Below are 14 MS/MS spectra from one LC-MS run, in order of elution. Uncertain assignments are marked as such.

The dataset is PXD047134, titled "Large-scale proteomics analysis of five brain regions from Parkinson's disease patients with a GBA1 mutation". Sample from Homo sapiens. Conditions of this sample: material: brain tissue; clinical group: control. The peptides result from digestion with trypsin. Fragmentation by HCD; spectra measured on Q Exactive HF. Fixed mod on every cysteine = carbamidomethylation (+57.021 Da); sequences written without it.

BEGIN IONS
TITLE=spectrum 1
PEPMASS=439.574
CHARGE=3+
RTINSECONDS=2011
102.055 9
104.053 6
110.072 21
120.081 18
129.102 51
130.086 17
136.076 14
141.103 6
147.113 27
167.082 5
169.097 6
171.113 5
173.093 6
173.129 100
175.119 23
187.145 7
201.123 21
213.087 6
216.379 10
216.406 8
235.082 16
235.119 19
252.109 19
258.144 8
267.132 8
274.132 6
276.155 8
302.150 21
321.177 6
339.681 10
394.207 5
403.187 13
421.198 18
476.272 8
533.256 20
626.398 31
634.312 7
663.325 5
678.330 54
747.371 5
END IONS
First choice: KLPATTATPDSSK, 90%
Chemical formula: C56H97N15O21
Monoisotopic mass: 1315.6983 Da
Observed mass: 1315.700 Da
Peaks accounted for: y1-H2O 129.102 | y1-NH3 130.086 | y1 147.113 | y5 2+ 267.132 | y3 321.177 | y5 533.256

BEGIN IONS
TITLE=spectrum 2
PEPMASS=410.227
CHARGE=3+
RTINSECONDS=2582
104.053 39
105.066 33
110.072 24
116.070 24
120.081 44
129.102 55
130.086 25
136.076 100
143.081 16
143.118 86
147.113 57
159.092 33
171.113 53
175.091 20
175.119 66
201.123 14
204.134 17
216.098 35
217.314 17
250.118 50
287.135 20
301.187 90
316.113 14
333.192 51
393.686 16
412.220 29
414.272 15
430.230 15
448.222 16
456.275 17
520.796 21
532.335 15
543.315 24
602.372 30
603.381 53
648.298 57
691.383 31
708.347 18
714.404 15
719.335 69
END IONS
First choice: STEQRPLLER, 90%
Chemical formula: C51H89N17O18
Monoisotopic mass: 1227.6571 Da
Observed mass: 1227.659 Da
Peaks accounted for: y1 175.119 | y2-NH3 287.135 | y7 2+ 456.275 | y8 2+ 520.796

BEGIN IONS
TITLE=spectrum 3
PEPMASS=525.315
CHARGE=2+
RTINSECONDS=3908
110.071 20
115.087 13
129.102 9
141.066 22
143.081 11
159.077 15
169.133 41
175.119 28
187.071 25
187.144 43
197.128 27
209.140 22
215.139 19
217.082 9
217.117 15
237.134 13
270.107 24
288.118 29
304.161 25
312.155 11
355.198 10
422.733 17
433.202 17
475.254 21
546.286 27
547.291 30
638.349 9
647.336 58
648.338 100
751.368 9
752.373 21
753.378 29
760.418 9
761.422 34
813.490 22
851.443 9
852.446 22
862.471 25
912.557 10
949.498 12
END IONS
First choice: HVVQLLQGR, 90%
Chemical formula: C46H80N16O12
Monoisotopic mass: 1048.6142 Da
Observed mass: 1048.615 Da
Peaks accounted for: H immonium 110.071 | y1 175.119 | a2 209.140 | b2 237.134 | y7 813.490 | y8 912.557
Probably co-isolated: ADTLTLEER (2+, m/z 524.27): b2 187.071 | b3 288.118 | y2 304.161 | y3 433.202 | y4 546.286 | y5 647.336 | y6 760.418

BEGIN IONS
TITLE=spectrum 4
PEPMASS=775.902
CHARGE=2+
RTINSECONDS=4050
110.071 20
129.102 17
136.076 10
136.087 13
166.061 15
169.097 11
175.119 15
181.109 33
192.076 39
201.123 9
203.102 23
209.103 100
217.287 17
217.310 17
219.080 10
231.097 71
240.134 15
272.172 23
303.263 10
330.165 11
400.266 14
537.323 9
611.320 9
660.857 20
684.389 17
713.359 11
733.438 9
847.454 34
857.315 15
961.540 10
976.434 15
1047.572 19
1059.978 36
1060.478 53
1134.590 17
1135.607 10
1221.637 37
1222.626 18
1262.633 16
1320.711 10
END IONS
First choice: TEVSSSIYFHKPR, 99%
Chemical formula: C70H107N19O21
Monoisotopic mass: 1549.7889 Da
Observed mass: 1549.789 Da
Peaks accounted for: H immonium 110.071 | Y immonium 136.076 | y1 175.119 | internal SI 201.123 | a2 203.102 | b2 231.097 | y2 272.172 | b3 330.165 | y3 400.266 | y4 537.323 | y10 2+ 611.320 | y11 2+ 660.857 | y5 684.389 | y6 847.454 | y8 1047.572 | y9 1134.590 | y10 1221.637 | y11 1320.711

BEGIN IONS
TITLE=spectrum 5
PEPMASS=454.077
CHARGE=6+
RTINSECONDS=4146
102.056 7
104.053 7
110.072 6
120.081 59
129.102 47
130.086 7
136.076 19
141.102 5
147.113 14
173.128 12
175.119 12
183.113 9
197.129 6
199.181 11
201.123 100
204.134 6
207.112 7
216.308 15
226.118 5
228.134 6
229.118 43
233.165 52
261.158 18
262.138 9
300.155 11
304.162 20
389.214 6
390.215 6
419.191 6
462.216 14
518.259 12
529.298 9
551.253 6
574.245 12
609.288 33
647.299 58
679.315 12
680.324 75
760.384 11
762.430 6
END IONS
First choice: NKDTDISIKPEGVREPDKPAPVEGK, 60%
Observed mass: 2718.418 Da
Peaks accounted for: E immonium 102.056 | y1-H2O 129.102 | y1-NH3 130.086 | y1 147.113 | y2 204.134 | b2-NH3 226.118 | y5 529.298 | b5 574.245
Probably co-isolated: DLAFAEDK (2+, m/z 454.72): b2 229.118 | y2 262.138 | b3 300.155 | y4 462.216 | b5 518.259 | y5 609.288 | b6 647.299 | y6 680.324

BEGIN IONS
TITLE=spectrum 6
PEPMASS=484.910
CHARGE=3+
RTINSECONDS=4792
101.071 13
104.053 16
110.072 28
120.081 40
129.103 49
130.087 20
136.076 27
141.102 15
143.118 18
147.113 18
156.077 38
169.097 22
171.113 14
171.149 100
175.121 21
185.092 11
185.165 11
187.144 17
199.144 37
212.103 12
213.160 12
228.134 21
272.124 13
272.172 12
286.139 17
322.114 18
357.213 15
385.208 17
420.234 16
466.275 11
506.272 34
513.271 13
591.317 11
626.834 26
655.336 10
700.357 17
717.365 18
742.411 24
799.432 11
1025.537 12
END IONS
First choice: TTEYLQPNPAYR, 90%
Chemical formula: C65H97N17O21
Monoisotopic mass: 1451.7045 Da
Observed mass: 1451.708 Da
Peaks accounted for: Q immonium 101.071 | Y immonium 136.076 | y1 175.121 | b2-H2O 185.092 | y4 506.272 | y6 717.365

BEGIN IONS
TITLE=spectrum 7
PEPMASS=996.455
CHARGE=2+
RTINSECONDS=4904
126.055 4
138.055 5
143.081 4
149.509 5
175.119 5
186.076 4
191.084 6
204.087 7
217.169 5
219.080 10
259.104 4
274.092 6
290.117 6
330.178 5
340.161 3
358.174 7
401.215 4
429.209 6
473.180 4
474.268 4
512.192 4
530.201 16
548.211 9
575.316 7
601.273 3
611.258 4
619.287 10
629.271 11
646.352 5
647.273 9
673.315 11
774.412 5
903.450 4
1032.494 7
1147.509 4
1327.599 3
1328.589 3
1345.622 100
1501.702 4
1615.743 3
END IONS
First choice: SMASGGGVPTDEEQATGLER, 99%
Chemical formula: C79H130N24O34S
Monoisotopic mass: 1990.8902 Da
Observed mass: 1990.895 Da
Peaks accounted for: y1 175.119 | a2 191.084 | b2 219.080 | internal SGGG 259.104 | b3 290.117 | internal QATG 358.174 | b6-H2O 473.180 | y4 474.268 | b7-H2O 530.201 | b7 548.211 | y5 575.316 | a8 619.287 | b8-H2O 629.271 | y6 646.352 | b8 647.273 | y12 2+ 673.315 | y7 774.412 | y8 903.450 | y9 1032.494 | y10 1147.509 | y12-H2O 1327.599 | y12-NH3 1328.589 | y12 1345.622 | y14 1501.702 | y16 1615.743

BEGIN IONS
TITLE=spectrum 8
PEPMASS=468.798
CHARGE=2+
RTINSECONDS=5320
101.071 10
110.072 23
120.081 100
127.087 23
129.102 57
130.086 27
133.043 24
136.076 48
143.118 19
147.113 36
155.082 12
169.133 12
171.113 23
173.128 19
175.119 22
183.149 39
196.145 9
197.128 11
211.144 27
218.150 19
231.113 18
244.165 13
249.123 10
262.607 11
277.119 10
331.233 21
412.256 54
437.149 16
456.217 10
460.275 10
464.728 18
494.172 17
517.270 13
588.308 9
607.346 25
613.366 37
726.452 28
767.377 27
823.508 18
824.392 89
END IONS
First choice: IPLLQQPK, 99%
Chemical formula: C44H77N11O11
Monoisotopic mass: 935.5804 Da
Observed mass: 935.581 Da
Peaks accounted for: Q immonium 101.071 | y1-H2O 129.102 | y1-NH3 130.086 | y1 147.113 | a2 183.149 | b2 211.144 | y2 244.165 | y7 2+ 412.256 | y5 613.366 | y6 726.452 | y7 823.508
Probably co-isolated: LGCFEIAK (2+, m/z 469.24): b2 171.113 | y2 218.150 | y3 331.233 | y4 460.275 | y5 607.346 | y6 767.377 | y7 824.392

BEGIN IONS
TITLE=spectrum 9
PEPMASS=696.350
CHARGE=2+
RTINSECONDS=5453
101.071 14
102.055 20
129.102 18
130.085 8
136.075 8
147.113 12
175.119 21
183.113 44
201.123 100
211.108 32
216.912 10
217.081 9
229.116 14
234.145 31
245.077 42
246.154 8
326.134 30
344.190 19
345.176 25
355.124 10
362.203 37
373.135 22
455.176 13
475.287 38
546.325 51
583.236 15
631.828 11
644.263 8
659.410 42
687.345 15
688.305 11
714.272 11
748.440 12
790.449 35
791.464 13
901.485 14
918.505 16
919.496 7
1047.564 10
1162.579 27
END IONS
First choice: EVDEQMLAIQSK isolated at M+1, 90%
Chemical formula: C58H99N15O22S
Monoisotopic mass: 1389.6810 Da
Observed mass: 1390.685 Da (M+1 peak)
Peaks accounted for: Q immonium 101.071 | a1 102.055 | y1-H2O 129.102 | y1-NH3 130.085 | y1 147.113 | a2 201.123 | b2-H2O 211.108 | internal DE-CO 217.081 | b2 229.116 | y2 234.145 | internal DE 245.077 | b3-H2O 326.134 | y3-H2O 344.190 | y3-NH3 345.176 | internal DEQ-H2O 355.124 | y3 362.203 | internal DEQ 373.135 | b4-H2O 455.176 | y4 475.287 | y5 546.325 | b5-H2O 583.236 | y6 659.410 | b6-H2O 714.272 | y7 790.449 | y8-NH3 901.485 | y8 918.505 | y10 1162.579

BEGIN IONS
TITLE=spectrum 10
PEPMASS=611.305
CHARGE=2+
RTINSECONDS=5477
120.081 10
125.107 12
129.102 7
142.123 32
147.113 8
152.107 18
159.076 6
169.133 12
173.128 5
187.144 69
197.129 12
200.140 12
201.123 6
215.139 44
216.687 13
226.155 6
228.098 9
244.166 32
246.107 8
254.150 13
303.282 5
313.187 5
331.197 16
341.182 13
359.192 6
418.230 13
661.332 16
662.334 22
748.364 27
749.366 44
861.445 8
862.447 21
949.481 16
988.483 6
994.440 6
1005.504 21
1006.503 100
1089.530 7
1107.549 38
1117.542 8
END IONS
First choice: LDFSSAEPEVK, 60%
Observed mass: 1220.595 Da
Peaks accounted for: F immonium 120.081 | y1-H2O 129.102 | y1 147.113 | a2 201.123
Probably co-isolated: LTGSLSGWSSPK (2+, m/z 610.32): b2 215.139 | y2 244.166 | y3 331.197 | b4 359.192 | y4 418.230 | y6 661.332 | y7 748.364 | y8 861.445 | y10 1005.504

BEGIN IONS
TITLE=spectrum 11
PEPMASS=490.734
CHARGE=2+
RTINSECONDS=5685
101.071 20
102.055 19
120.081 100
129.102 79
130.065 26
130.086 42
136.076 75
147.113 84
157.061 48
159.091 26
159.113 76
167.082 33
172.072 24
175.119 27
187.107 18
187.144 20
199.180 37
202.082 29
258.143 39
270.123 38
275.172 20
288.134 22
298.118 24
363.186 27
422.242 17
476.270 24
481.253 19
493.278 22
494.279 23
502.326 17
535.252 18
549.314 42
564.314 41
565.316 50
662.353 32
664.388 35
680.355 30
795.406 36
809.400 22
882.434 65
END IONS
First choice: GNEMNLFR, 99%
Chemical formula: C41H65N13O13S
Monoisotopic mass: 979.4546 Da
Observed mass: 979.453 Da
Peaks accounted for: E immonium 102.055 | F immonium 120.081 | b2 172.072 | y1 175.119 | y4 549.314 | y5 680.355 | y6 809.400

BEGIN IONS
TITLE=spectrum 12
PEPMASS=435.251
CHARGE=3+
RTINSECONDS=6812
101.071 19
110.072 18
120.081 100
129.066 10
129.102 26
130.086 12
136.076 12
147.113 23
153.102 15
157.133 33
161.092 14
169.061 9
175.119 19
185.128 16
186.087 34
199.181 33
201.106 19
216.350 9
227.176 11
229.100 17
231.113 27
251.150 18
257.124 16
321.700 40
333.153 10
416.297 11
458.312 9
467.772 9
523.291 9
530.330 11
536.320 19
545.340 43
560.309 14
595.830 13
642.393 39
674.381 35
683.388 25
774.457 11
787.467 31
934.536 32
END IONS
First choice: LAGQFLEELRK, 99%
Chemical formula: C59H98N16O17
Monoisotopic mass: 1302.7296 Da
Observed mass: 1302.731 Da
Peaks accounted for: Q immonium 101.071 | F immonium 120.081 | internal AG 129.066 | y1-H2O 129.102 | y1-NH3 130.086 | y1 147.113 | a2 157.133 | b2 185.128 | internal GQ 186.087 | internal AGQ 257.124 | internal GQF 333.153 | y3 416.297 | y7 2+ 467.772 | y8-NH3 2+ 523.291 | y4 545.340 | y9 2+ 560.309 | y10 2+ 595.830 | y5 674.381 | y6 787.467 | y7 934.536

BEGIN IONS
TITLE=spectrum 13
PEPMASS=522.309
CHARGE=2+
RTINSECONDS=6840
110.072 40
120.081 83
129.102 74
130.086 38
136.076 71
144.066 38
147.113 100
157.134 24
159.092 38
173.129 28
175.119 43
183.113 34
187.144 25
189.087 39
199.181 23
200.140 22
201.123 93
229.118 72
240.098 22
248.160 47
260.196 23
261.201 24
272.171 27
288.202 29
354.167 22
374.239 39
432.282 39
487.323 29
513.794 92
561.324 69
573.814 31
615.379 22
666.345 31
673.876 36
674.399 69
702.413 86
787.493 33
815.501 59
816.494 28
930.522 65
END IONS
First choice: LDLSQLGAVK, 99%
Chemical formula: C46H82N12O15
Monoisotopic mass: 1042.6023 Da
Observed mass: 1042.603 Da
Peaks accounted for: y1-H2O 129.102 | y1-NH3 130.086 | y1 147.113 | a2 201.123 | b2 229.118 | y4 374.239 | y5 487.323 | p-NH3 2+ 513.794 | y6 615.379 | y7 702.413 | y8 815.501 | y9 930.522

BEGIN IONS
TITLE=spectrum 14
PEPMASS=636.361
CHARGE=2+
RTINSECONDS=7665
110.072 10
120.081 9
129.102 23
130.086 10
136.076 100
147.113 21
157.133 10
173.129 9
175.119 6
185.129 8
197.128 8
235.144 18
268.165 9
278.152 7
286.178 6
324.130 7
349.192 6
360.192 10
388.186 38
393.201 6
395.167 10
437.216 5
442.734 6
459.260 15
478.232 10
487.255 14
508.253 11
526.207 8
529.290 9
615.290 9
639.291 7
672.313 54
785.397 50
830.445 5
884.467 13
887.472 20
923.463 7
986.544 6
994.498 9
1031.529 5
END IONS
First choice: ALTVGTSIPAWR, 90%
Chemical formula: C58H94N16O16
Monoisotopic mass: 1270.7034 Da
Observed mass: 1270.707 Da
Peaks accounted for: a2 157.133 | y1 175.119 | b2 185.129 | b3-H2O 268.165 | b3 286.178 | y4 529.290 | y7 830.445 | y8 887.472 | y9 986.544